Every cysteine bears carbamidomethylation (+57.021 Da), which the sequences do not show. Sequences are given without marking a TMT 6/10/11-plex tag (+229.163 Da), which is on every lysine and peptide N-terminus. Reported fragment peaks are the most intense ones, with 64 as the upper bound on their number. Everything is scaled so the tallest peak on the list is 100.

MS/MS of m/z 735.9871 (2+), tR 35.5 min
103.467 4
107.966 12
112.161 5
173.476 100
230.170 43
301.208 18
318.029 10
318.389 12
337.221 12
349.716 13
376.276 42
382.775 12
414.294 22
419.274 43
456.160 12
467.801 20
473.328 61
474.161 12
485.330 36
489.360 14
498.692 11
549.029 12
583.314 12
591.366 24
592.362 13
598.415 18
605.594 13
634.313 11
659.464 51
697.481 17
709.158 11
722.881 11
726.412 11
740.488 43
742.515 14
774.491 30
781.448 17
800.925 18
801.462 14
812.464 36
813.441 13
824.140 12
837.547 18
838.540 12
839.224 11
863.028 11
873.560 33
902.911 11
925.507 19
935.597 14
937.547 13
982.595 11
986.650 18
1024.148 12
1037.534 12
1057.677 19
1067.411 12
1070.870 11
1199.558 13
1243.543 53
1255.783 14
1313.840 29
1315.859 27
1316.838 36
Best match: AIALVDGLLK (very high)
Chemical formula: C63[13C]8H125N13[15N]2O17; Error: +0.6 ppm; Bonds covered: 8 of 9; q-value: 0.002; Taxon: Chlamydomonas reinhardtii; Neutral mass: 1469.960 Da; Residues the ladder does not order: G7-L8
Matched peaks: 230.170 cleaved tag, 301.208 b1, 376.276 y1, 414.294 b2, 485.330 b3, 489.360 y2, 598.415 b4, 659.464 y4, 697.481 b5, 774.491 y5, 873.560 y6, 986.650 y7, 1057.677 y8

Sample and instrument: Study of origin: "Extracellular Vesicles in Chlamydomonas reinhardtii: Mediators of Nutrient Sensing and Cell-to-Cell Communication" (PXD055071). The sample originates from Chlamydomonas reinhardtii. Recorded for this sample: material: extracellular vesicles from culture medium. The digesting enzyme was trypsin. Measured on Orbitrap Fusion (HCD).